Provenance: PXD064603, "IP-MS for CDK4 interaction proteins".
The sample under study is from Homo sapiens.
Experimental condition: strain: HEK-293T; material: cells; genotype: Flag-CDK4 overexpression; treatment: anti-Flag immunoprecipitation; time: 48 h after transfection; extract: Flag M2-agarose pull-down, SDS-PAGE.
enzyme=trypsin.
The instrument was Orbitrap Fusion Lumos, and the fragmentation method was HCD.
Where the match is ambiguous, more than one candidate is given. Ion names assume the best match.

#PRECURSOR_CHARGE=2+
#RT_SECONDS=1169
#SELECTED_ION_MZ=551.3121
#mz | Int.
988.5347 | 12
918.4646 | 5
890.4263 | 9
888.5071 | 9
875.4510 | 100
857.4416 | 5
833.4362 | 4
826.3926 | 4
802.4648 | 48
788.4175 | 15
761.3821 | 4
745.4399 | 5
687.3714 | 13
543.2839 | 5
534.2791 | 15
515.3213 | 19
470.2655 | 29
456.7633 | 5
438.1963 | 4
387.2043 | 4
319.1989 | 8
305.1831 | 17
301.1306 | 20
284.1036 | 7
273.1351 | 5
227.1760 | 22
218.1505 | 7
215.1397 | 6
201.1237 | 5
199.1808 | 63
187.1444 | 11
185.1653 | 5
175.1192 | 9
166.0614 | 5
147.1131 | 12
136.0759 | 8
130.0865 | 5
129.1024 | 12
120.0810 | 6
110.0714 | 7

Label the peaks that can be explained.
147.11 = y1, 218.15 = y2, 319.20 = y3, 515.32 = y5, 687.37 = y6, 788.42 = y7, 875.45 = y8, 988.53 = y9, 227.18 = b2, 129.10 = y1-H2O, 130.09 = y1-NH3, 201.12 = y2-NH3, 857.44 = y8-H2O, 199.18 = a2

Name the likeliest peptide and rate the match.
- LLSTD[Carbamidomethyl]PVTAK, 90%

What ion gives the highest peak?
What appears at m/z 875.4510 is y8, namely the last 8 residues (STDPVTAK), charge 1+.